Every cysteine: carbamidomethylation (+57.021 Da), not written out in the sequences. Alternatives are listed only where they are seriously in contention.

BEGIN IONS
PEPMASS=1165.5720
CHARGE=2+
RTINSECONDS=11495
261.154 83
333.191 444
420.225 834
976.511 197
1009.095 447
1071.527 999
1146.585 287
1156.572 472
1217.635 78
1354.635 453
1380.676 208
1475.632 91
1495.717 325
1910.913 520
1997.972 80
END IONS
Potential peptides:
1. STPNLDTWRPADAVESAVSWK 60%
2. none of these 40%
Peaks accounted for: 333.191 [y2], 420.225 [y3], 976.511 [y9], 1071.527 [b9], 1156.572 [precursor-H2O++], 1354.635 [b12], 1910.913 [b18], 1997.972 [b19]

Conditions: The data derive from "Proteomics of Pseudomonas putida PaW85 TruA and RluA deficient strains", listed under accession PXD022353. organism=Pseudomonas putida KT2440. Sample details: strain: PaW85 (KT2440 isogenic); material: whole cells; genotype: truA deletion; medium: M9 glucose + casamino acids; time: mid-log phase. The peptides come from proteins digested with trypsin. MS instrument: LTQ Orbitrap XL.